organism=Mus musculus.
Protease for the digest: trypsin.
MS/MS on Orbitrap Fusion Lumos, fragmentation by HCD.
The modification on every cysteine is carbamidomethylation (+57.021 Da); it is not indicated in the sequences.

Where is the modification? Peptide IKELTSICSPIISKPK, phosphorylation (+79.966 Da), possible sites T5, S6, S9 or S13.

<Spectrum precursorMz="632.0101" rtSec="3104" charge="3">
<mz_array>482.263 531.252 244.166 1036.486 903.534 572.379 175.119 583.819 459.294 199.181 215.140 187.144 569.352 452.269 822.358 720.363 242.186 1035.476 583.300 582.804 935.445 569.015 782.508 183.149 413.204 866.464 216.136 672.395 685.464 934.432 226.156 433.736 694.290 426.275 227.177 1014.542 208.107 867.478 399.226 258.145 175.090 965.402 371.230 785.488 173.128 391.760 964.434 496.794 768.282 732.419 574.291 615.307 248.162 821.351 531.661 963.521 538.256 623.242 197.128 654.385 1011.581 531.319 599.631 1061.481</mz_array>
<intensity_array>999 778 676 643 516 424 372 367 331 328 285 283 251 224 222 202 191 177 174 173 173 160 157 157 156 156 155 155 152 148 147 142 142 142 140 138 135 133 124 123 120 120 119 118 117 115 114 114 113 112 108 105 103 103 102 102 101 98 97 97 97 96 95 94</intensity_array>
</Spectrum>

The evidence from b6 at 672.395 and b7 at 785.488 fits S9 and not S6. Supporting ion data: b6 at 672.395 and b7 at 785.488. Fit: S9, not T5. S9 fits y4 at 459.294, y5 at 572.379 and y7 at 782.508; the alternative, S13, fails to. site: S9 | peptide: IKELTSICS[+79.9663]PIISKPK.

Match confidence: secure
Peak annotations: 244.166 is y2 | 572.379 is y5 | 459.294 is y4 | 242.186 is b2 | 782.508 is y7 | 672.395 is b6 | 685.464 is y6 | 226.156 is y2-H2O | 426.275 is y8-H3PO4++ | 1014.542 is b9-H3PO4 | 371.230 is b3 | 785.488 is b7 | 391.760 is y7++ | 654.385 is b6-H2O | 1011.581 is y9-H3PO4